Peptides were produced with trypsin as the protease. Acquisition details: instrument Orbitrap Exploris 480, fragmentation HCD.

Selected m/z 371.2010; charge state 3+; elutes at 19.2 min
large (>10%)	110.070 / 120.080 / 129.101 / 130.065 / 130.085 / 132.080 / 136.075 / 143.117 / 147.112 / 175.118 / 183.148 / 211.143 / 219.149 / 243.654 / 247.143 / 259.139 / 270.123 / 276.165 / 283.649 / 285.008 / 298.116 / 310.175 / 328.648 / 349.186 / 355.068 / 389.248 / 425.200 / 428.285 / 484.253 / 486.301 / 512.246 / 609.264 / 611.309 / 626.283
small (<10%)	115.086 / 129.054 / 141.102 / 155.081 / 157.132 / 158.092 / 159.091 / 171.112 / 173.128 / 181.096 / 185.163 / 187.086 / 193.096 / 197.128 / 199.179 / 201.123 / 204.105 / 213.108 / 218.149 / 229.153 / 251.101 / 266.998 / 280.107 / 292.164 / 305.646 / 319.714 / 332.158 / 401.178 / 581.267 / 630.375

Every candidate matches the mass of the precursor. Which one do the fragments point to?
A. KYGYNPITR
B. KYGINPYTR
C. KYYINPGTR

Choice A, KYGYNPITR. b and y ions matched in the spectrum: 8 for A, 4 for B and 3 for C.

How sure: near certain, 99%
Identified fragments: 136.075 = immonium Y, 158.092 = y1-NH3, 175.118 = y1, 243.654 = y4²⁺, 259.139 = y2-NH3, 276.165 = y2, 292.164 = b2, 332.158 = b3-NH3, 349.186 = b3, 389.248 = y3, 484.253 = a4, 486.301 = y4, 512.246 = b4, 609.264 = b5-NH3